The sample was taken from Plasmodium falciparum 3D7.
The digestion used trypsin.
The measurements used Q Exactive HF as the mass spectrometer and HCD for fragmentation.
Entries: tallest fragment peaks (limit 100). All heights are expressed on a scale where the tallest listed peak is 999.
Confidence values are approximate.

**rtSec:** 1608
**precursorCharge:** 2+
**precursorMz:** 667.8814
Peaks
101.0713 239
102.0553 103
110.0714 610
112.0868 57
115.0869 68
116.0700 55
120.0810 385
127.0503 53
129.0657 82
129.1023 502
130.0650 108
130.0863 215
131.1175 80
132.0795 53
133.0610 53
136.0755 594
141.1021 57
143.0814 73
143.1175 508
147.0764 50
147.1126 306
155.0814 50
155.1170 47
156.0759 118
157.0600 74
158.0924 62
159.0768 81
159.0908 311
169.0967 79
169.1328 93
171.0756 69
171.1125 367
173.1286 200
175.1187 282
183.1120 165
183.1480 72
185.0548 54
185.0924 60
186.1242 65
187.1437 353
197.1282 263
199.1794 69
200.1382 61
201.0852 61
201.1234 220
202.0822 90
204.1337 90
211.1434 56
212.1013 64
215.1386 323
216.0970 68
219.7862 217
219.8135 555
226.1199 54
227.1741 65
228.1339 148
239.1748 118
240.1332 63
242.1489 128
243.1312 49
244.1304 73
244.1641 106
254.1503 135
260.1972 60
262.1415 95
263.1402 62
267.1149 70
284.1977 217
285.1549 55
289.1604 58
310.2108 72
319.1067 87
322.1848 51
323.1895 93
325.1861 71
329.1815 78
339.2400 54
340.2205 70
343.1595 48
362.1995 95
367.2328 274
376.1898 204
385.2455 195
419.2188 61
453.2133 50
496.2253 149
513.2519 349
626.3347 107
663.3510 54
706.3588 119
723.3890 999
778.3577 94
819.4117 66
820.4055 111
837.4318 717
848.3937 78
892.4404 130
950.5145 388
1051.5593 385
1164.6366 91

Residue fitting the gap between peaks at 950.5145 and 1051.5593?
Difference 101.0448, in line with threonine (T) (residue mass 101.0477).

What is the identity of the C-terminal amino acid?
That is arginine (R).

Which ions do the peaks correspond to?
175.12 y(1), 289.16 y(2), 376.19 y(3), 513.25 y(4), 626.33 y(5), 723.39 y(6), 362.20 y(6)++, 837.43 y(7), 419.22 y(7)++, 950.51 y(8), 1051.56 y(9), 1164.64 y(10), 171.11 b(2), 284.20 b(3), 385.25 b(4), 158.09 y(1)-NH3, 496.23 y(4)-NH3, 706.36 y(6)-NH3, 819.41 y(7)-H2O, 820.41 y(7)-NH3, 367.23 b(4)-H2O, 143.12 a(2), 183.15 int(PL-CO), 187.14 int(LT-CO), 197.13 int(LT-H2O), 199.18 int(LL-CO), 200.14 int(IN-CO), 202.08 int(SN), 211.14 int(PL), 212.10 int(NP), 215.14 int(LT), 227.17 int(LL), 228.13 int(IN), 325.19 int(INP), 329.18 int(TIN), 110.07 immonium H, 112.09 immonium R-NH3

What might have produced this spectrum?
GLLTINPLHSNR (0.99)

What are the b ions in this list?
b2, b3 and b4.

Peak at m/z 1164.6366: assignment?
The peak at m/z 1164.6366 is the ion y(10), which here means the last 10 residues (LTINPLHSNR), charge 1+.

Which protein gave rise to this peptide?
26S proteasome regulatory subunit RPN1, putative (PF3D7_0205900, O96153), residues 828 to 839.